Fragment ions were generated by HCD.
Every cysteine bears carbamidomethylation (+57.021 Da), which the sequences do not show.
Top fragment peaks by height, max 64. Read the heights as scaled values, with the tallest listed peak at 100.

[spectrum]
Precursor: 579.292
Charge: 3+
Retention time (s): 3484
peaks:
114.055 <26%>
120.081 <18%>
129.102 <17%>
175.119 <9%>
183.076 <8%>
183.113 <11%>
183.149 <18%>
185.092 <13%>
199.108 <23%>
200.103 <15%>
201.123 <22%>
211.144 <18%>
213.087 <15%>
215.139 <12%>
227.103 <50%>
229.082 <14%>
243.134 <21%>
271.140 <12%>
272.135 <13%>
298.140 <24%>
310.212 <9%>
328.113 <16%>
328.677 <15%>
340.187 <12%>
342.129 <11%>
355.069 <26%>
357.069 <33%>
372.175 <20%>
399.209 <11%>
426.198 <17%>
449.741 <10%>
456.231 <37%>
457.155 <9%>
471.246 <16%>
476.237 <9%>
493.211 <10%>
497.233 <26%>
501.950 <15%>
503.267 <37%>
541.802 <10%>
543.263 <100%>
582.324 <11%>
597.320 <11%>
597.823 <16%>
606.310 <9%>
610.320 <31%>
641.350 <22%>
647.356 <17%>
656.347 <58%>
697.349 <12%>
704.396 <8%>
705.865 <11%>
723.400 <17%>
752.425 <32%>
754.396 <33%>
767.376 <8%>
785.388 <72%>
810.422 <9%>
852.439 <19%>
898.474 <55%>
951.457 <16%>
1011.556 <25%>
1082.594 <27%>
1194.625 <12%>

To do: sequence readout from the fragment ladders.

The precursor has m/z 579.292 and charge 3+, which gives a neutral mass of 1734.854 Da.

y series from the C-terminal end, starting value H2O + H+ (19.018):
y1 175.119: +156.101 = R
y3 399.209: +224.090 = a gap, perhaps H + S
y4 456.231: +57.022 = G
y5 543.263: +87.032 = S
y6 656.347: +113.084 = L/I
y7 785.388: +129.041 = E
y8 898.474: +113.086 = L/I
y9 1011.556: +113.082 = L/I
y10 1082.594: +71.038 = A
Last y ion to whole peptide (MH+): 653.27 = residues left unassigned

In the b series, reading runs from the N-terminus and begins at a proton (1.007):
b1 114.055: +113.048 = A with the terminal +42.01
b2 229.082: +115.027 = D

Joining the ladders at b 229.082 and y 1082.594: 425.19 = residues left unassigned

What the steps support is [Acetyl]-AD[425.19 Da]ALLELSG[224.090 Da]R; they leave the rest open. Each L may be isoleucine.

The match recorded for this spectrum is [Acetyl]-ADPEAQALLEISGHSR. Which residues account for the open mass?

PEAQ weighs 425.191, for the gap of 425.19.
HS weighs 224.091, for the gap of 224.090.
Total: 1734.854 Da calculated, 1734.854 Da from the precursor.

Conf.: 0.99
Identified fragments: 114.055 is b1 | 175.119 is y1 | 183.113 is int. IS-H2O | 185.092 is int. DP-CO | 199.108 is int. PE-CO | 200.103 is int. AQ | 201.123 is int. IS | 213.087 is int. DP | 215.139 is int. LE-CO | 227.103 is int. PE | 229.082 is b2 | 243.134 is int. LE | 271.140 is int. AQA | 272.135 is y5 2+ | 298.140 is a3 | 328.677 is y6 2+ | 342.129 is int. DPE | 399.209 is y3 | 426.198 is int. PEAQ | 449.741 is y8 2+ | 456.231 is y4 | 497.233 is int. PEAQA | 503.267 is y14 3+ | 541.802 is y10 2+ | 543.263 is y5 | 597.320 is y11-NH3 2+ | 610.320 is int. PEAQAL | 641.350 is y12 2+ | 656.347 is y6 | 705.865 is y13 2+ | 754.396 is y14 2+ | 767.376 is y7-H2O | 785.388 is y7 | 898.474 is y8 | 1011.556 is y9 | 1082.594 is y10